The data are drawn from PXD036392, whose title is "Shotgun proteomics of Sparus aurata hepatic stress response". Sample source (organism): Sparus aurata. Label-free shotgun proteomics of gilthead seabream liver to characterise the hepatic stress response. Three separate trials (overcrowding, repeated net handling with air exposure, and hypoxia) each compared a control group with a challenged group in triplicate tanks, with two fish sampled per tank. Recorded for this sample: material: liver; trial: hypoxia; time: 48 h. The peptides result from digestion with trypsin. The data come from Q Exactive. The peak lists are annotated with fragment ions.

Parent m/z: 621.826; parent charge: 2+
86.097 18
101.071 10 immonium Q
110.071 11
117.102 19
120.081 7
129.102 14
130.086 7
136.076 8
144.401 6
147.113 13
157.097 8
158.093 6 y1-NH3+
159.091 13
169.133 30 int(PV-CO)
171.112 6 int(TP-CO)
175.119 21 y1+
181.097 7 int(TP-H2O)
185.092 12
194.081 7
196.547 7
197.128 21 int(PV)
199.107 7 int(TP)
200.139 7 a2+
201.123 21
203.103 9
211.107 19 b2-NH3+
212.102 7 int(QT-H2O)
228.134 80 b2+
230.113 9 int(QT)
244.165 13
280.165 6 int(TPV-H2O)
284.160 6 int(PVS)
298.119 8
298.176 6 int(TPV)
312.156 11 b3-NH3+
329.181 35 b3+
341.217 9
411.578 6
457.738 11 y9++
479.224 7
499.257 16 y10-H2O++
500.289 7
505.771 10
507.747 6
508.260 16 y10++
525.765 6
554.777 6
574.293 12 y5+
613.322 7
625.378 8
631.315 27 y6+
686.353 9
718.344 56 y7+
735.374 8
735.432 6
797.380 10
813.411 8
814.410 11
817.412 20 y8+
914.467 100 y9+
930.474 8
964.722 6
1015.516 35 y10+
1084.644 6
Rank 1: VQTPVSGPQSSR
Confidence: 0.99
Other candidates: none
PTMs: none
Calculated mass: 1241.6364 Da
Explained intensity: 63%
Bonds covered: 7 of 11
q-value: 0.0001